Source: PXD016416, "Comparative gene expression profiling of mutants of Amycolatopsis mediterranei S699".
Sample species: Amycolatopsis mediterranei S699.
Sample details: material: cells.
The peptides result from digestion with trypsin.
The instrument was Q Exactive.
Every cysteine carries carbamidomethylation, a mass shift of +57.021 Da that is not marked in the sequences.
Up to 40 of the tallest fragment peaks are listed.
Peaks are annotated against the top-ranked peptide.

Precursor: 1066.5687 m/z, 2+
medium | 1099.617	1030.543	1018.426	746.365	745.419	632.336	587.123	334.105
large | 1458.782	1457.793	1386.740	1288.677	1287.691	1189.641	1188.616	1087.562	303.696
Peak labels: y6 (632.34), y7 (745.42), y10 (1030.54), y11 (1087.56), y12 (1188.62), y13 (1287.69), y14 (1386.74), y15 (1457.79), b7 (746.37)
Candidate peptides:
1. AFLDDLAVVTGGEVISAEIGR [highly likely, 90%]
Modifications: none; Molecular formula: C94H154N24O32; Calculated monoisotopic mass: 2131.1161 Da; Error: +3.2 ppm; Share of listed intensity explained: 65%; Bonds covered: 8 of 20; Protein's organism: Amycolatopsis mediterranei; Order not shown by the fragments: A1-L6, G12-V14, S16-R21